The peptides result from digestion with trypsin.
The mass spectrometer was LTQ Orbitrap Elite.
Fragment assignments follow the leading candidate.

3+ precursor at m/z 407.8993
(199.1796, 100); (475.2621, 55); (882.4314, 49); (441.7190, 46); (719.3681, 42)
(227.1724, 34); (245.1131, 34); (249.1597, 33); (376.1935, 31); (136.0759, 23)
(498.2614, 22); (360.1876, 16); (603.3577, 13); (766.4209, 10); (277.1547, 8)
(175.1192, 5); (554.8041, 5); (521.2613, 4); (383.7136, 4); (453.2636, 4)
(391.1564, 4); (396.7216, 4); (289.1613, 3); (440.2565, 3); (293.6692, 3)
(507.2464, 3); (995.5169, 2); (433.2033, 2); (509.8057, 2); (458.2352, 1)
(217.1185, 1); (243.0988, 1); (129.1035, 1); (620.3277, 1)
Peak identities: a2 at 199.1796 | y7 at 882.4314 | y7++ at 441.7190 | y6 at 719.3681 | b2 at 227.1724 | internal IY-CO at 249.1597 | imm Y at 136.0759 | y8++ at 498.2614 | y6++ at 360.1876 | internal IY at 277.1547 | y9++ at 554.8041 | y8 at 995.5169 | y7-NH3++ at 433.2033
Peptide candidates:
1. ILIYNPM(+15.99)LTK: very low, 35%
2. another sequence or form: moderate, 65%
Measured neutral mass: 1220.676 Da